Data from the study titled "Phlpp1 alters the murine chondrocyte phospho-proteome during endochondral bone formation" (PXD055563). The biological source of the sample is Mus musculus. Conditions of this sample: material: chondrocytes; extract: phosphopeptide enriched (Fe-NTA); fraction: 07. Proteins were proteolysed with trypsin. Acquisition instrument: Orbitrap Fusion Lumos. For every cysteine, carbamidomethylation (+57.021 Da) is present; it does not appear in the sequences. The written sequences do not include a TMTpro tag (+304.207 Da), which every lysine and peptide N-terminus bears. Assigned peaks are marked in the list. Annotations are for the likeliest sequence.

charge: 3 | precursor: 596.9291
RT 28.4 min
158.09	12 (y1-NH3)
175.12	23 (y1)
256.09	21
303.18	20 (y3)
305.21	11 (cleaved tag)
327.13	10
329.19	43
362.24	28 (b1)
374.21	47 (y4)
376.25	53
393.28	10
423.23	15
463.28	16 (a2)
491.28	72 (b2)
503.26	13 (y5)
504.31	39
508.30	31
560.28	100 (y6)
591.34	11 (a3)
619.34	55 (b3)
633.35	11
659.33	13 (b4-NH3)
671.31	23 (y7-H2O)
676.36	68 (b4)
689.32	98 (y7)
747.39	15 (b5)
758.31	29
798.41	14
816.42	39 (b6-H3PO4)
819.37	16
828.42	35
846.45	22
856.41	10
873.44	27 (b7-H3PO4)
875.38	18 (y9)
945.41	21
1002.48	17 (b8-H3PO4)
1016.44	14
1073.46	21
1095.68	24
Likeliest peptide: GEQGAS(ph)GEEGEAGAR
ID confidence: 99%
Other candidates: none
Modifications: phosphorylation on S6 | Chemical formula: C61[13C]7H111N20[15N]2O32P | Explained intensity: 62% | Source protein: Collagen alpha-1(IX) chain (Col9a1, Q05722) | Position in protein: 676-690 | Species: Mus musculus | Measured neutral mass: 1787.765 Da | Order not shown by the fragments: G7-E8, G13-A14